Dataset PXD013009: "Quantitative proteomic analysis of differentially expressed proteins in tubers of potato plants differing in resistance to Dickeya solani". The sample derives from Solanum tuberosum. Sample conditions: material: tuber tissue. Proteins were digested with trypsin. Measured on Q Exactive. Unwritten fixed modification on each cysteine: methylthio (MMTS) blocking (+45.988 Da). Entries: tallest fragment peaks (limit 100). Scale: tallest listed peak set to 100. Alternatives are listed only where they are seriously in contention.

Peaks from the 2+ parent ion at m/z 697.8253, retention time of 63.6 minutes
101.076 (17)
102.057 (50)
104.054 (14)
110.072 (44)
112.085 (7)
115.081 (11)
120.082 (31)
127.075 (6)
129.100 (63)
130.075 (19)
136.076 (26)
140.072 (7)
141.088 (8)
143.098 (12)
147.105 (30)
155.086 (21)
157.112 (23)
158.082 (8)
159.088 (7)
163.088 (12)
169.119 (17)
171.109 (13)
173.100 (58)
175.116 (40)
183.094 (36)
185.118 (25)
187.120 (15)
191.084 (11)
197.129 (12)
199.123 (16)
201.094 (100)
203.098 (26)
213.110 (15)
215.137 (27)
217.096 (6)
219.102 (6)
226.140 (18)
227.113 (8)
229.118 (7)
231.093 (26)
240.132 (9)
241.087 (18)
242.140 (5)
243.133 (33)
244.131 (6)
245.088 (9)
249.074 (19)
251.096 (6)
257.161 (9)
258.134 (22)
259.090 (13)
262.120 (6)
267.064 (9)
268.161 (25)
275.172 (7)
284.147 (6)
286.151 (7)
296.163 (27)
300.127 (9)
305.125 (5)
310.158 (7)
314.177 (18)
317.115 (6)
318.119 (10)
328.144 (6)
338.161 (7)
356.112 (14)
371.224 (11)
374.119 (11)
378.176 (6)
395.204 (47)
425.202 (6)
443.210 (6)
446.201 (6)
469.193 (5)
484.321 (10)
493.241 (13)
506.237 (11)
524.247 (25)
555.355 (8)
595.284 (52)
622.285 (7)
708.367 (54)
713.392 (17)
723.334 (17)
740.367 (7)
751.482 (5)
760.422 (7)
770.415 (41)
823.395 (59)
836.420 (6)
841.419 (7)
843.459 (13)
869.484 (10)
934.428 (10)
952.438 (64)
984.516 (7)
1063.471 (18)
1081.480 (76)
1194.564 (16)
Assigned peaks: 102.057 is a1, 112.085 is Imm-R-NH3, 136.076 is Imm-Y, 296.163 is b3-H2O, 356.112 is internal EED-H2O, 374.119 is internal EED, 378.176 is y3-NH3, 395.204 is y3, 425.202 is b4-H2O, 443.210 is b4, 506.237 is y4-H2O, 524.247 is y4, 595.284 is y5, 708.367 is y6, 823.395 is y7, 934.428 is y8-H2O, 952.438 is y8, 1063.471 is y9-H2O, 1081.480 is y9, 1194.564 is y10
What it could be:
* EAIEEDLAEGYR - 99%
Modifications: none; Formula: C59H91N15O24; Calculated mass: 1393.6361 Da; Intensity explained: 31%; Bonds covered: 8 of 11; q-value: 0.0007